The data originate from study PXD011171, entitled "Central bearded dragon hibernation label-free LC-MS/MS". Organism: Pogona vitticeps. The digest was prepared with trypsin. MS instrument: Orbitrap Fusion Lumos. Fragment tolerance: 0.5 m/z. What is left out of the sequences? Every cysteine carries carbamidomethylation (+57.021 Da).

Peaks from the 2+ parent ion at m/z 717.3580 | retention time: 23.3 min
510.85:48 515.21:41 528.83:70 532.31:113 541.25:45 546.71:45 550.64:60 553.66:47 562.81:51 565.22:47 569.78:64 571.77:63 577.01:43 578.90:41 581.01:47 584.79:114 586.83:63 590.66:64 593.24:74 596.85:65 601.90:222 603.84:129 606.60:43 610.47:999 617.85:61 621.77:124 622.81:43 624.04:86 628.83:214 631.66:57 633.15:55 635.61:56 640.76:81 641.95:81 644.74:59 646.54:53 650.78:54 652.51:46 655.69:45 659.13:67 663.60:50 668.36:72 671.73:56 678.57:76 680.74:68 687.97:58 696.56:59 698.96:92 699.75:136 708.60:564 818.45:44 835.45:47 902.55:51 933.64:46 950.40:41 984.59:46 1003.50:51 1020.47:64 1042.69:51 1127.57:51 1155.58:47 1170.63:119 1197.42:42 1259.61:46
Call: VDQAGKSSENRSR
Confidence: 99%
Alternative assignments: n/a
Formula: C55H96N22O23
Precursor mass error: -0.3 ppm
Intensity explained: 36%
Protein match: Cold-inducible RNA-binding protein (CIRBP, A0A6J0TMW4)
Protein positions: 79-91
Species: Pogona vitticeps
Order taken from the database: V1-D2, Q3-A4, G5-K6, S7-E9, N10-S12
Peak annotations: 532.31 is y4+ | 610.47 is y11++ | 668.36 is b7-H2O+ | 708.60 is parent-H2O++ | 818.45 is y7-NH3+ | 835.45 is y7+ | 902.55 is b9+ | 1003.50 is y9-NH3+ | 1020.47 is y9+ | 1155.58 is b11-NH3+ | 1259.61 is b12+